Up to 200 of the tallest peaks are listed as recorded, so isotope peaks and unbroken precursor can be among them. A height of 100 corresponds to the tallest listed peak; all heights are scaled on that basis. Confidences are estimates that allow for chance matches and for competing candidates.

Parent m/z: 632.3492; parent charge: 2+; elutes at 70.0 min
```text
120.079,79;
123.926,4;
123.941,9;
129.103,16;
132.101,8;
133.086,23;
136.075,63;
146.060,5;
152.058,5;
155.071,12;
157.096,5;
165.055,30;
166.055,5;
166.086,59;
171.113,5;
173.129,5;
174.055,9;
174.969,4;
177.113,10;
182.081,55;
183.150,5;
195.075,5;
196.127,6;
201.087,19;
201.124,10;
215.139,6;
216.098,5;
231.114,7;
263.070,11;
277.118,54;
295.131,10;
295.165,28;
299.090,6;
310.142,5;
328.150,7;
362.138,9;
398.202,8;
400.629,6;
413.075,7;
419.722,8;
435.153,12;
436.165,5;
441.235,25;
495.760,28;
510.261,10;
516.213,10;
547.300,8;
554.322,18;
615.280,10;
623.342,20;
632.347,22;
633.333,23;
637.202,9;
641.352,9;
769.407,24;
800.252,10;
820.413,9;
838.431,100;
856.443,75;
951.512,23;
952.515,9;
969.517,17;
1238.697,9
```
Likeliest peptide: LPTEISQSLLY (confidence 99%)
Modifications: none
Monoisotopic mass: 1262.6758 Da
Intensity explained: 47%
Bond coverage: 7 of 10
Protein: Piezo-type mechanosensitive ion channel component 1 (PIEZO1, Q92508)
Taxon: Homo sapiens
Residues the ladder does not order: L1-E4
What each peak is: Imm-Y = 136.075; int(IS-CO) = 173.129; y1 = 182.081; a2 = 183.150; int(IS) = 201.124; int(SQ) = 216.098; y2 = 295.165; int(PTE-H2O) = 310.142; int(PTE) = 328.150; b4 = 441.235; b5 = 554.322; y5 = 623.342; p 2+ = 632.347; b6 = 641.352; b7 = 769.407; b8-H2O = 838.431; b8 = 856.443; b9-H2O = 951.512; b9-H2O iso1 = 952.515; b9 = 969.517

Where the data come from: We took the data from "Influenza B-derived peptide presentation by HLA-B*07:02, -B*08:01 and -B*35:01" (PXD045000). Sample organism: Homo sapiens. Recorded for this sample: strain: C1R.B*35:01; material: B-lymphoblastoid cells; genotype: transfected with HLA-B*35:01; treatment: uninfected; extract: HLA class I peptides immunopurified with W6/32 antibody; fraction: pool 7. These peptides were analyzed without prior protease digestion. Instrument: Q Exactive.